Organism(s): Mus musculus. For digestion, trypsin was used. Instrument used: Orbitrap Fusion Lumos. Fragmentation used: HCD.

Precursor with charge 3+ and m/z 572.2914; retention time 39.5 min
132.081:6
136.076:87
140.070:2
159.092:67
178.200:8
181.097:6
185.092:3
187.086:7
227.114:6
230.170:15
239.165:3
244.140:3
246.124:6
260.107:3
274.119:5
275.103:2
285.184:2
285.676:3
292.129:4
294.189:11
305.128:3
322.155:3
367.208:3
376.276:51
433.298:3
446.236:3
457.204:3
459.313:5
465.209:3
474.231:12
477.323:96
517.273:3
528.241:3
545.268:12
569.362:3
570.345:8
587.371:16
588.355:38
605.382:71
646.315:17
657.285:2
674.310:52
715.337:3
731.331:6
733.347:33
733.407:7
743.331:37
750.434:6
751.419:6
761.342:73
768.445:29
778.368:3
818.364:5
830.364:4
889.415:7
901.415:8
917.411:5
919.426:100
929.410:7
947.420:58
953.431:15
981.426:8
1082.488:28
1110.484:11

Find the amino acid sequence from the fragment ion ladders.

At charge 3+, a precursor m/z of 572.2914 gives a neutral mass of 1713.852 Da.

Take water plus a proton (19.018) as the start and read the y series from the C-terminus:
y1 376.276: +357.258 = K(+229.16)
y2 477.323: +101.047 = T
y3 605.382: +128.059 = Q
y4 768.445: +163.063 = Y
Beyond the last y ion, up to the whole peptide (MH+): 946.41 = a gap, left open

The b-ion series, read from the N-terminus, with a start of 1.007 (one proton):
b2 244.140: +243.133 = tentatively R + S, order unknown
b4 474.231: +230.091 = tentatively E + T, or M + V, order unknown
b5 545.268: +71.037 = A
b6 674.310: +129.042 = E
b7 761.342: +87.032 = S
b8 947.420: +186.078 = W
b9 1110.484: +163.064 = Y
The whole peptide (MH+ - H2O) lies 586.37 above the last b ion, matching a gap, left open

Sequence with mass gaps: [243.133 Da][230.091 Da]AESWYQTK[TMT6plex].

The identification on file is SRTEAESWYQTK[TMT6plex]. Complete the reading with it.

SR weighs 243.133, for the gap of 243.133.
TE weighs 230.090, for the gap of 230.091.
The whole peptide comes to 1713.853 Da, against 1713.852 measured.

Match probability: 0.99
Peaks accounted for: 376.276 y(1) +K[TMT6plex]; 477.323 y(2) +T; 239.165 y(2) 2+; 605.382 y(3) +Q; 768.445 y(4) +Y; 244.140 b(2) +SR; 474.231 b(4) +TE; 545.268 b(5) +A; 674.310 b(6) +E; 761.342 b(7) +S; 947.420 b(8) +W; 1110.484 b(9) +Y; 459.313 y(2)-H2O; 587.371 y(3)-H2O; 588.355 y(3)-NH3; 294.189 y(3)-H2O 2+; 750.434 y(4)-H2O; 751.419 y(4)-NH3; 227.114 b(2)-NH3; 457.204 b(4)-NH3; 528.241 b(5)-NH3; 657.285 b(6)-NH3; 743.331 b(7)-H2O; 929.410 b(8)-H2O; 465.209 b(8)-H2O 2+; 446.236 a(4); 517.273 a(5); 646.315 a(6); 733.347 a(7); 919.426 a(8); 1082.488 a(9); 246.124 int. SW-CO; 274.119 int. SW; 292.129 int. YQ; 136.076 Imm-Y; 159.092 Imm-W; 230.170 intact tag